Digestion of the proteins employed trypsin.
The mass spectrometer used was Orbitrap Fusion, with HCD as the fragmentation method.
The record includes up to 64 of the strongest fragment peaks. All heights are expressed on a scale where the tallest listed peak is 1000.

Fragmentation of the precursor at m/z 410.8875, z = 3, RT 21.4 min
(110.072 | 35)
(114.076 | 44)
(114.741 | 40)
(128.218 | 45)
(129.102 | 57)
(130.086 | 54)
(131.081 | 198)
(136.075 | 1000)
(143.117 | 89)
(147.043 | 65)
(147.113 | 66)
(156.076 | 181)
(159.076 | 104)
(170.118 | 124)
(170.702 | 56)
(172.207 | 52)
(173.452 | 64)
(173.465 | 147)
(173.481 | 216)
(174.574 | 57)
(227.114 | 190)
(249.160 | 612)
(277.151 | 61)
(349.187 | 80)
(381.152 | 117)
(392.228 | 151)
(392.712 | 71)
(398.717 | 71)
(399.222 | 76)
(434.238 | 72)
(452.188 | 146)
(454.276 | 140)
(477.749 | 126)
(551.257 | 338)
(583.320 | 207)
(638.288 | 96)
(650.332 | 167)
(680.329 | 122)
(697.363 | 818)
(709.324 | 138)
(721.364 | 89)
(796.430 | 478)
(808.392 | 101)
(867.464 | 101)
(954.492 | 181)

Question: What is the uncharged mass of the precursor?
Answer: In daltons, 1229.641, from (m/z − 1.00728) × 3.

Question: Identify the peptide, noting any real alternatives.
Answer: YLSAVNEHAVK
Confidence in the match: 99%

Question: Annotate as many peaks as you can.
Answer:
H immonium	110.072
y1-H2O	129.102
y1-NH3	130.086
int(SA-CO)	131.081
Y immonium	136.075
y1	147.113
int(SA)	159.076
a2	249.160
b2	277.151
y6 2+	349.187
int(NEH)	381.152
y7 2+	398.717
y8 2+	434.238
int(NEHA)	452.188
y4	454.276
y9 2+	477.749
y5	583.320
y6-NH3	680.329
y6	697.363
y7	796.430
y8	867.464
y9	954.492

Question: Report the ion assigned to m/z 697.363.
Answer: The signal at m/z 697.363 corresponds to y6, namely the last 6 residues (NEHAVK), charge 1+.